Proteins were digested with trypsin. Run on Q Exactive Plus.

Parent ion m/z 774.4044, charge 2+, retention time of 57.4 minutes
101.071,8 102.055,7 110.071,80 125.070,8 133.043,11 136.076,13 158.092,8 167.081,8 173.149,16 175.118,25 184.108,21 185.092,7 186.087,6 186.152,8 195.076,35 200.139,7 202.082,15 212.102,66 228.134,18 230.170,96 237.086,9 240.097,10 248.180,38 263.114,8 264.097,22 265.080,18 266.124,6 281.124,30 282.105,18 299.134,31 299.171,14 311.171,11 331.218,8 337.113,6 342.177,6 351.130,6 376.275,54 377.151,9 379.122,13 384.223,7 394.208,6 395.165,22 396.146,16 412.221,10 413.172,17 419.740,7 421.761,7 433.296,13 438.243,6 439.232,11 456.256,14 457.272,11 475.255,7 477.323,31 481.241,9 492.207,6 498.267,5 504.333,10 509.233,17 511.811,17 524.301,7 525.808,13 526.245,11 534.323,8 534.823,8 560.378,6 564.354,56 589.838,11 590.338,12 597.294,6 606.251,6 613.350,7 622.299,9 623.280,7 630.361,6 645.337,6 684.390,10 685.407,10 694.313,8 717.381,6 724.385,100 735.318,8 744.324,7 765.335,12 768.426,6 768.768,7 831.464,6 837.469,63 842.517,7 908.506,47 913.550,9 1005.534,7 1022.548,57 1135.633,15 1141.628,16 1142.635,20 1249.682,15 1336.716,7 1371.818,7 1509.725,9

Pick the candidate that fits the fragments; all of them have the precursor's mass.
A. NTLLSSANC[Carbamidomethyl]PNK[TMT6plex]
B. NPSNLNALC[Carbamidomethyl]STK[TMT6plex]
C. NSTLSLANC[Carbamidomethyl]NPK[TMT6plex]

Answer: B

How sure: very strong
What each peak is: 376.275 -> y(1)+ +K[TMT6plex] | 477.323 -> y(2)+ +T | 564.354 -> y(3)+ +S | 724.385 -> y(4)+ +C[Carbamidomethyl] | 837.469 -> y(5)+ +L | 908.506 -> y(6)+ +A | 1022.548 -> y(7)+ +N | 1135.633 -> y(8)+ +L | 1249.682 -> y(9)+ +N | 1336.716 -> y(10)+ +S | 717.381 -> y(11)++ +P | 212.102 -> b(2)+ +NP | 299.134 -> b(3)+ +S | 195.076 -> b(2)-NH3+ | 281.124 -> b(3)-H2O+ | 282.105 -> b(3)-NH3+ | 395.165 -> b(4)-H2O+ | 396.146 -> b(4)-NH3+ | 509.233 -> b(5)-NH3+ | 622.299 -> b(6)-H2O+ | 623.280 -> b(6)-NH3+ | 694.313 -> b(7)-NH3+ | 184.108 -> a(2)+ | 158.092 -> int NA-CO | 167.081 -> int PS-H2O | 185.092 -> int PS | 186.087 -> int NA | 200.139 -> int NL-CO | 202.082 -> int SN | 228.134 -> int NL | 299.171 -> int LNA | 342.177 -> int NLN | 412.221 -> int PSNL | 597.294 -> int PSNLNA | 133.043 -> imm C(cam) | 230.170 -> intact tag